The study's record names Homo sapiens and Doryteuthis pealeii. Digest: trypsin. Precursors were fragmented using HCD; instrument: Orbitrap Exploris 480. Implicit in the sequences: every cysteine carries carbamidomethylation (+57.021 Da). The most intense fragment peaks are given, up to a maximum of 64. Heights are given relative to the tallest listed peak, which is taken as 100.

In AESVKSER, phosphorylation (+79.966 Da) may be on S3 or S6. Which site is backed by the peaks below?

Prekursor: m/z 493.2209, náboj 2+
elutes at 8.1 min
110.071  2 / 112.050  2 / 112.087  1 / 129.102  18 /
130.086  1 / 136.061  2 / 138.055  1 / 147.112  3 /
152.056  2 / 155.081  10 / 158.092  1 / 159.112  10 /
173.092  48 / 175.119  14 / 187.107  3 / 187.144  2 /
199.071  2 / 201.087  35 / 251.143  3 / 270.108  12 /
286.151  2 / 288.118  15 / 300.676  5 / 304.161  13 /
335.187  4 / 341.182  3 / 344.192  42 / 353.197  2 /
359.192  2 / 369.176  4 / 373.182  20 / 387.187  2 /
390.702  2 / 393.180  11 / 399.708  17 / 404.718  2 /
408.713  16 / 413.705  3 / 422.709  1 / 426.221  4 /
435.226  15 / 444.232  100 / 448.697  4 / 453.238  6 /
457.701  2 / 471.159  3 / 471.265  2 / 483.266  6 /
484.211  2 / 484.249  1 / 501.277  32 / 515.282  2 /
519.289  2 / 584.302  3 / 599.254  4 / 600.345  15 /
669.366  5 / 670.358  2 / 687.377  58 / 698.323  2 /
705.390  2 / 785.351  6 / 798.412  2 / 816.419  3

b3+ at 288.118, y3+ at 471.159 and y4+ at 599.254 can be matched with the modification on S6, but not with it on S3. The peptide is AESVKS[Phospho]ER; the site is S6.

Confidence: very strong, 99%
Matched peaks:
m/z 175.119: y1+
m/z 304.161: y2+
m/z 471.159: y3+
m/z 599.254: y4+
m/z 698.323: y5+
m/z 785.351: y6+
m/z 393.180: y6++
m/z 457.701: y7++
m/z 201.087: b2+
m/z 288.118: b3+
m/z 387.187: b4+
m/z 515.282: b5+
m/z 158.092: y1-NH3+
m/z 286.151: y2-H2O+
m/z 373.182: y3-H3PO4+
m/z 501.277: y4-H3PO4+
m/z 251.143: y4-H3PO4++
m/z 600.345: y5-H3PO4+
m/z 300.676: y5-H3PO4++
m/z 687.377: y6-H3PO4+
m/z 344.192: y6-H3PO4++
m/z 816.419: y7-H3PO4+
m/z 408.713: y7-H3PO4++
m/z 448.697: y7-H2O++
m/z 270.108: b3-H2O+
m/z 369.176: b4-H2O+
m/z 584.302: b6-H3PO4+
m/z 173.092: a2+
m/z 359.192: a4+
m/z 444.232: precursor-H3PO4++
m/z 484.211: precursor-H2O++
m/z 159.112: int SV-CO
m/z 187.107: int SV
m/z 112.087: imm(R-NH3)